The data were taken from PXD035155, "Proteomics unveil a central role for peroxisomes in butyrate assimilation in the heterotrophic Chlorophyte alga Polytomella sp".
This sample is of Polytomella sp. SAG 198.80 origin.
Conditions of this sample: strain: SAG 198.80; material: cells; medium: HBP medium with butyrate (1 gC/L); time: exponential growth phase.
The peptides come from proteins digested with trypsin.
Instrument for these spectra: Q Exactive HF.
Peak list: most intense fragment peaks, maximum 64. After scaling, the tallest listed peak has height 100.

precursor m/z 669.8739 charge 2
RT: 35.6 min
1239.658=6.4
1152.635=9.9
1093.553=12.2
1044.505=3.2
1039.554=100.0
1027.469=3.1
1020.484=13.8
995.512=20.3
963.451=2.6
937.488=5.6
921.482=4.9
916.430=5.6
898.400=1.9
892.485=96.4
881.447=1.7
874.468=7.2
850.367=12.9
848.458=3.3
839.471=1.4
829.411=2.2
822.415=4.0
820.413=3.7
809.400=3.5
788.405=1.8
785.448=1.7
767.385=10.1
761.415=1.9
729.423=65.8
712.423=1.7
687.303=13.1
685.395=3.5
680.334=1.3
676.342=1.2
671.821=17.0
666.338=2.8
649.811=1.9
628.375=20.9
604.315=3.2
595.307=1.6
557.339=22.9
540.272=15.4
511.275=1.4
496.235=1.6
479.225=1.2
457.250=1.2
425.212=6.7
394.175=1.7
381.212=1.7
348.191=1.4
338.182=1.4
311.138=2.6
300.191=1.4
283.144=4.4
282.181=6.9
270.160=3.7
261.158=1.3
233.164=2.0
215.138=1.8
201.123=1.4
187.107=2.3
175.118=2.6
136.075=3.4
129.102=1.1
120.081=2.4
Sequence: VSIFYTAPTAIR, probability 99%
Modified residues: none
Monoisotopic mass: 1337.7343 Da
Precursor mass error: -0.8 ppm
Share of listed intensity explained: 64%
Stretches of unproven order: P8-I11
Labelled peaks:
- y1, 175.118
- y5, 557.339
- y6, 628.375
- y7, 729.423
- y8, 892.485
- y9, 1039.554
- y10, 1152.635
- y11, 1239.658
- b2, 187.107
- b3, 300.191
- y8-H2O, 874.468
- y9-H2O^2+, 511.275
- b3-H2O, 282.181
- SI internal, 201.123
- IF-CO internal, 233.164
- IF internal, 261.158
- FY-CO internal, 283.144
- FY internal, 311.138
- SIF internal, 348.191
- imm(F), 120.081
- imm(Y), 136.075